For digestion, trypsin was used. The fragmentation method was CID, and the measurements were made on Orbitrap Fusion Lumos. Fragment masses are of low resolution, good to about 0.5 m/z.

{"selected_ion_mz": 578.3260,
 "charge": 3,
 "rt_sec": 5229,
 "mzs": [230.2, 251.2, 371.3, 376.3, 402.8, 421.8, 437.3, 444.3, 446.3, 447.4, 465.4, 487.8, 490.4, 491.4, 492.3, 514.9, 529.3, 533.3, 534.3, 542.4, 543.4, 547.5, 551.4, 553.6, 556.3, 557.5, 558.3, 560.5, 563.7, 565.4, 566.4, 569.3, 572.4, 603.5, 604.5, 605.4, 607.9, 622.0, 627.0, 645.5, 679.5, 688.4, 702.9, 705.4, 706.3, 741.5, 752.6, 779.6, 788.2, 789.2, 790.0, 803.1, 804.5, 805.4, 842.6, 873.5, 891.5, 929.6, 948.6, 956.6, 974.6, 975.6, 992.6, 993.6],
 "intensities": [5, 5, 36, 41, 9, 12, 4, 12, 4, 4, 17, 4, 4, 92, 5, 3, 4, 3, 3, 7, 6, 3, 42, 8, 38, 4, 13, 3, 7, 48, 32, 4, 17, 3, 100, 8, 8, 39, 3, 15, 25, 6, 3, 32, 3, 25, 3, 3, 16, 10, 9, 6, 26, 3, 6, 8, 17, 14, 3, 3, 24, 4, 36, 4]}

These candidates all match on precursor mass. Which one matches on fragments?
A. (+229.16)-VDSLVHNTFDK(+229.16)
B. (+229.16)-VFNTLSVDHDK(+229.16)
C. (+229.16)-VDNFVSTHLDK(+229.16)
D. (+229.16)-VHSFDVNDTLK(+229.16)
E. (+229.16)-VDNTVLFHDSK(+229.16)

C fits best. Matched fragment ions of the b and y series: 7 for A, 12 for B, 21 for C, 7 for D and 8 for E.

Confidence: 0.99
Interpreted peaks:
604.5 y3
491.4 y2
565.4 b8^2
376.3 y1
622.0 b9^2
556.3 b8-H2O^2
992.6 b7
371.3 y4^2
705.4 b4
804.5 b5
679.5 b10^2
741.5 y4
974.6 b7-H2O
891.5 b6
572.4 p-H2O^3
465.4 y6^2
645.5 y9^2
929.6 y6
558.3 b3
444.3 b2
421.8 y5^2
402.8 b5^2
873.5 b6-H2O
605.4 y3 13C
688.4 b4-NH3
842.6 y5
492.3 y2 13C
993.6 b7 13C
487.8 b7-H2O^2
446.3 b6^2
706.3 b4 13C
805.4 b5 13C
514.9 y7^2
702.9 y10^2